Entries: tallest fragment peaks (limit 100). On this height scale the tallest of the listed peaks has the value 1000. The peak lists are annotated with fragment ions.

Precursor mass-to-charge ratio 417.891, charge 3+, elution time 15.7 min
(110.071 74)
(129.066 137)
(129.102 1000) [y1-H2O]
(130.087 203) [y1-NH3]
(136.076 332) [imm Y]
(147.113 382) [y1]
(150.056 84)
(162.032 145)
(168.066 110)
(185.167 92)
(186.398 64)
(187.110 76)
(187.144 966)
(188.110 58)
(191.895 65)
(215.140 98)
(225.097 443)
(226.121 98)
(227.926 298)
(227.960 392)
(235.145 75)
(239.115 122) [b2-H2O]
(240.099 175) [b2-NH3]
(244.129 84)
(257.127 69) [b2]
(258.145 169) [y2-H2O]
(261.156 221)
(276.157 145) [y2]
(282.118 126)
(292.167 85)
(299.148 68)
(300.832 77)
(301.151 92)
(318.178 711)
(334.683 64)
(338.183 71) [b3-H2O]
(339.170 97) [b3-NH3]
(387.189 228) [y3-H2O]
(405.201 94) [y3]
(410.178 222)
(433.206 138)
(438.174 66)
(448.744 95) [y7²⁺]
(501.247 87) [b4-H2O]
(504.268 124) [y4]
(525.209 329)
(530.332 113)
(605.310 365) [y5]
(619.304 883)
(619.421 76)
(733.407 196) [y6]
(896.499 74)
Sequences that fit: {"QQVYKTVEEK": "99%"}
Formula: C55H90N14O19
Calculated mass: 1250.6507 Da
Intensity explained: 37%
Cleavages seen: 8 of 9
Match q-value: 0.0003

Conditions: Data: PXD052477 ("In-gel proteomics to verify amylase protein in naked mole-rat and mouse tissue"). Organisms in this study: Mus musculus and Heterocephalus glaber. Sample conditions: extract: in-gel tryptic digest. The proteins had been digested by trypsin. Instrument: Orbitrap Exploris 480; fragmentation: HCD.